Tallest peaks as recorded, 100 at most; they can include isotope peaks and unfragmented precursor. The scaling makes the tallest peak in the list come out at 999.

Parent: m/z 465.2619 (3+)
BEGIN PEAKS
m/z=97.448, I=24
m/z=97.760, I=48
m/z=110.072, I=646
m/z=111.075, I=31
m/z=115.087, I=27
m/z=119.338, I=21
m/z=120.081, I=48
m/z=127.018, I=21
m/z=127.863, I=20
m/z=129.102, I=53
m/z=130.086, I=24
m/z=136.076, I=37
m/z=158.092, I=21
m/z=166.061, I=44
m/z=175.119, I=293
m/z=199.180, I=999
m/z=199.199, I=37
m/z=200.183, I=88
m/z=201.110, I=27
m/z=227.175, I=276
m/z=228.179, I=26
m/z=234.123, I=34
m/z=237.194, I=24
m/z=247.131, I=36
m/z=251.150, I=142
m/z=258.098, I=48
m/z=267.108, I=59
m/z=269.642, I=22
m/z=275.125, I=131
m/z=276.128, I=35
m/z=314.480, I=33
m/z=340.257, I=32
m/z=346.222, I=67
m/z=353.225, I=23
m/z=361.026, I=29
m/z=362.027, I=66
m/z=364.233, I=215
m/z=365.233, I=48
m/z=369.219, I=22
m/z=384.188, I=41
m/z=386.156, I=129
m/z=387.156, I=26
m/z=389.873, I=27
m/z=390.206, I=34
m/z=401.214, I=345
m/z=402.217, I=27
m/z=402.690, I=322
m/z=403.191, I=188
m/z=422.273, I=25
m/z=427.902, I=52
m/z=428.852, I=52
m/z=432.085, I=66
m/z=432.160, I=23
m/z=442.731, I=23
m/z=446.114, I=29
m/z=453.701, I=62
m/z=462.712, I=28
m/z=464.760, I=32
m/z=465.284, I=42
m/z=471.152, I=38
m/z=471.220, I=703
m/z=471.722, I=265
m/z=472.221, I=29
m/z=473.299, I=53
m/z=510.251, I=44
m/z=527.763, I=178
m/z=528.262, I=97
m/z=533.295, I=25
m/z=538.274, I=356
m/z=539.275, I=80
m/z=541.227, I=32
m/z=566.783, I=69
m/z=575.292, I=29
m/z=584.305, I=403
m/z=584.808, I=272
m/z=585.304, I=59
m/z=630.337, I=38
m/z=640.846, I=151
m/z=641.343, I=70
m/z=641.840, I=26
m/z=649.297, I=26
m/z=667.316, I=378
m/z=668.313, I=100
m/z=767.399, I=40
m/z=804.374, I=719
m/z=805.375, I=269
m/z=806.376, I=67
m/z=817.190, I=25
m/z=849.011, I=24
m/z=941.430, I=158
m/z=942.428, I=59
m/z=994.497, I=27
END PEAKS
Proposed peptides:
  LILLHHEHPER - almost certain
PTMs: none
Calculated mass: 1392.7626 Da
Error: +0.9 ppm
Bonds covered: 9 of 10
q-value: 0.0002
Protein match: AT-rich interactive domain-containing protein 1B (ARID1B, Q8NFD5)
Residues: 2048-2058
Species: Homo sapiens
Precursor neutral mass: 1392.764 Da
Residues the ladder does not order: P9-E10
Peak assignments: 175.119 = y1, 401.214 = y3, 201.110 = y3^2, 538.274 = y4, 269.642 = y4^2, 667.316 = y5, 804.374 = y6, 402.690 = y6^2, 941.430 = y7, 471.220 = y7^2, 527.763 = y8^2, 584.305 = y9^2, 389.873 = y9^3, 640.846 = y10^2, 227.175 = b2, 340.257 = b3, 364.233 = b6^2, 158.092 = y1-NH3, 384.188 = y3-NH3, 462.712 = y7-NH3^2, 199.180 = a2, 247.131 = int. HH-CO, 251.150 = int. LH, 267.108 = int. HE, 275.125 = int. HH, 541.227 = int. HHEH, 110.072 = imm. H, 111.075 = imm. H+i, 200.183 = a2+i, 228.179 = b2+i, 276.128 = int. HH+i, 390.206 = y9^3+i, 402.217 = y3+i, 403.191 = y6^2+i, 471.722 = y7^2+i, 472.221 = y7^2+2i, 528.262 = y8^2+i, 539.275 = y4+i, 584.808 = y9^2+i, 641.343 = y10^2+i, 641.840 = y10^2+2i, 668.313 = y5+i, 805.375 = y6+i, 806.376 = y6+2i, 942.428 = y7+i

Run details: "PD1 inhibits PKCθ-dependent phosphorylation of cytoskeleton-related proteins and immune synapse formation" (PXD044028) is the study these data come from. The material is from Homo sapiens. The sample: material: primary CD4 T cells; extract: anti-PKCθ immunoprecipitation. Protease: trypsin.